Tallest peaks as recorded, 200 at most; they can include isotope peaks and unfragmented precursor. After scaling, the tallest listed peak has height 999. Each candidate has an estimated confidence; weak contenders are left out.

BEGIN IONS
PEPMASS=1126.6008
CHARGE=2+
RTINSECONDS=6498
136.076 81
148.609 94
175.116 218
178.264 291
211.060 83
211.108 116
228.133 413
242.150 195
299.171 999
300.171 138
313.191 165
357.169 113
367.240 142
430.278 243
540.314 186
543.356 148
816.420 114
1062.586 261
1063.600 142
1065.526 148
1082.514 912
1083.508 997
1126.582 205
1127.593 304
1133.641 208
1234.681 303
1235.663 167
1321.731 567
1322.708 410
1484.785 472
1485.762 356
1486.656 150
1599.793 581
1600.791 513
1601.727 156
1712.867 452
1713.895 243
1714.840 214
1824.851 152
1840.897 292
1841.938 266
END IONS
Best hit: INAIQLDYSTANEYIIAAIR (almost certain, 99%)
Elemental formula: C101H162N26O32 | Theoretical neutral mass: 2251.1848 Da | Matched intensity: 50% | Order not fixed by the main ion series: I1-N2, I4-Q5, N12-I15, A17-I19
Annotated peaks: imm(Y) (136.08) | y1 (175.12) | b2-NH3 (211.11) | b2 (228.13) | int(IQ) (242.15) | b3 (299.17) | b3 M+1 (300.17) | y4 (430.28) | b5 (540.31) | y5 (543.36) | y9 (1062.59) | y10 (1133.64) | y11 (1234.68) | y12 (1321.73) | y13 (1484.79) | y14 (1599.79) | y14 M+1 (1600.79) | y15 (1712.87)

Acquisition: The sample: organism: Saccharomyces cerevisiae. Protein cleavage by trypsin. The spectra were recorded with HCD fragmentation.